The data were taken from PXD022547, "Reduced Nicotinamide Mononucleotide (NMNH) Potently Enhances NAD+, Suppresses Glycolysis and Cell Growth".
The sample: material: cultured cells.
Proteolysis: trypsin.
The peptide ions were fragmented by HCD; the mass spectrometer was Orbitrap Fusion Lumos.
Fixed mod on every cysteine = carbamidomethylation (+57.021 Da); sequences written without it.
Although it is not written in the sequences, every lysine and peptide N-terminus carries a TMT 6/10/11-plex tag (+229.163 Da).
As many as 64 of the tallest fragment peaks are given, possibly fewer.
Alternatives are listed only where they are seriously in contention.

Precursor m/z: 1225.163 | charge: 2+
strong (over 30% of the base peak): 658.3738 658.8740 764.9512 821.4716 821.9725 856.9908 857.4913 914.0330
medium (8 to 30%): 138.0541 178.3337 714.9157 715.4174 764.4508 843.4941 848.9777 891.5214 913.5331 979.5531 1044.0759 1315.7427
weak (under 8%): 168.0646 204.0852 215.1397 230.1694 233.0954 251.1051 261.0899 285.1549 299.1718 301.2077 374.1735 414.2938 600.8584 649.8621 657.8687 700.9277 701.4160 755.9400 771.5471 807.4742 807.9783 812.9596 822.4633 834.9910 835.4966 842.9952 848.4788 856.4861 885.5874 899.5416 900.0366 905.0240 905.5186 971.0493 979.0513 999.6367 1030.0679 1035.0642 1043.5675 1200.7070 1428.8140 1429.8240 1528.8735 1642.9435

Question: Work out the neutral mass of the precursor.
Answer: The expression (m/z − 1.00728) × 2 evaluates to 2448.311 Da.

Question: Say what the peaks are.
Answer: {"251.1051": "y2", "301.2077": "b1", "414.2938": "b2", "771.5471": "b3", "885.5874": "b4", "999.6367": "b5", "1200.7070": "b7", "1315.7427": "b8", "1428.8140": "b9", "714.9157": "b9^2+", "764.4508": "b10^2+", "821.4716": "b11^2+", "856.9908": "b12^2+", "913.5331": "b13^2+", "979.0513": "b14^2+", "1043.5675": "b15^2+", "233.0954": "y2-H2O", "755.9400": "b10-NH3^2+", "812.9596": "b11-NH3^2+", "848.4788": "b12-NH3^2+", "905.0240": "b13-NH3^2+", "1035.0642": "b15-NH3^2+", "285.1549": "VNA internal", "299.1718": "NAI internal", "374.1735": "IME internal", "230.1694": "whole tag", "715.4174": "b9^2+ iso1", "764.9512": "b10^2+ iso1", "821.9725": "b11^2+ iso1", "848.9777": "b12-NH3^2+ iso1", "857.4913": "b12^2+ iso1", "905.5186": "b13-NH3^2+ iso1", "914.0330": "b13^2+ iso1", "1429.8240": "b9 iso1"}

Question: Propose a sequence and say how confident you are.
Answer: ALKNNSNDIVNAIMELTM, 0.99

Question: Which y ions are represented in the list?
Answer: y2.